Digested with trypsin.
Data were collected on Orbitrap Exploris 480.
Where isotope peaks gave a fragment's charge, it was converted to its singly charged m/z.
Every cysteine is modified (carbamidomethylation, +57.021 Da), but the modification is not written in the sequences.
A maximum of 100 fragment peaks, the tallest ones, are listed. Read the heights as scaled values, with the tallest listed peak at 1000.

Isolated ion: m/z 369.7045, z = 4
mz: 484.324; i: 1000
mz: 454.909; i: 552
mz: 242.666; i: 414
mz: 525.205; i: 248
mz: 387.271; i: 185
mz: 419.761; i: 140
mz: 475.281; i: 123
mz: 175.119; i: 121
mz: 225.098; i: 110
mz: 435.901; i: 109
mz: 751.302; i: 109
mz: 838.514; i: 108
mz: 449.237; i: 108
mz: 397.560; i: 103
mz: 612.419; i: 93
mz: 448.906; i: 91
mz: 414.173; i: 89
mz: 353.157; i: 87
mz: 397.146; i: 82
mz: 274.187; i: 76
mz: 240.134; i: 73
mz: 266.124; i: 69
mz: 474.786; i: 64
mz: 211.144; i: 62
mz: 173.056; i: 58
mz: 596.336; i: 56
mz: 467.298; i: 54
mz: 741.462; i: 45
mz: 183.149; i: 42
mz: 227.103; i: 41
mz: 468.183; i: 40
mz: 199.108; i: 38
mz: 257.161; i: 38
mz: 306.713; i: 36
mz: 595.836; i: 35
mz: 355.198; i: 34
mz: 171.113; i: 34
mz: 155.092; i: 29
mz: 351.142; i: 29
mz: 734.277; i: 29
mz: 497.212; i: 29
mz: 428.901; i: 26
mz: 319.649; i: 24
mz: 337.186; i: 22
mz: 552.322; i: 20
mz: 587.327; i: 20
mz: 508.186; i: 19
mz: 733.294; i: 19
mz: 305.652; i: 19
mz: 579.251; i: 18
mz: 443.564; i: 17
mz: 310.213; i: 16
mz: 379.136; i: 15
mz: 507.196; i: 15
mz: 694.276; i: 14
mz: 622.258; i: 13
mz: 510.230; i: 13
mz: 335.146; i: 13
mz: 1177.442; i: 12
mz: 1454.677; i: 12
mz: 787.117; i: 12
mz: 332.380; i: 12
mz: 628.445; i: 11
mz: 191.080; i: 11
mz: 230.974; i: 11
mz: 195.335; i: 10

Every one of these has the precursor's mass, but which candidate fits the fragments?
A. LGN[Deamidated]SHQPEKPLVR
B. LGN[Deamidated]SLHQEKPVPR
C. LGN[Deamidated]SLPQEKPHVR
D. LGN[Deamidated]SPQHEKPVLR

The answer is A, LGN[Deamidated]SHQPEKPLVR.

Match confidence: 0.98
Marked peaks: 171.11 b2, 173.06 internal GN[Deamidated], 175.12 y1, 183.15 internal PL-CO, 199.11 internal PE-CO, 211.14 internal PL, 225.10 internal SH, 227.10 internal PE, 242.67 y4++, 257.16 y2-NH3, 266.12 internal HQ, 274.19 y2, 306.71 y5++, 310.21 internal PLV, 319.65 b6++, 335.15 internal SHQ-H2O, 337.19 internal PEK-H2O, 353.16 internal SHQ, 355.20 internal PEK, 387.27 y3, 397.15 internal GN[Deamidated]SH, 397.56 y10+++, 419.76 y7++, 435.90 y11+++, 454.91 y12+++, 467.30 y4-NH3, 468.18 internal N[Deamidated]SHQ, 474.79 y8-H2O++, 475.28 y8-NH3++, 484.32 y4, 510.23 b5, 552.32 y9++, 587.33 y10-NH3++, 595.84 y10++, 612.42 y5, 741.46 y6, 838.51 y7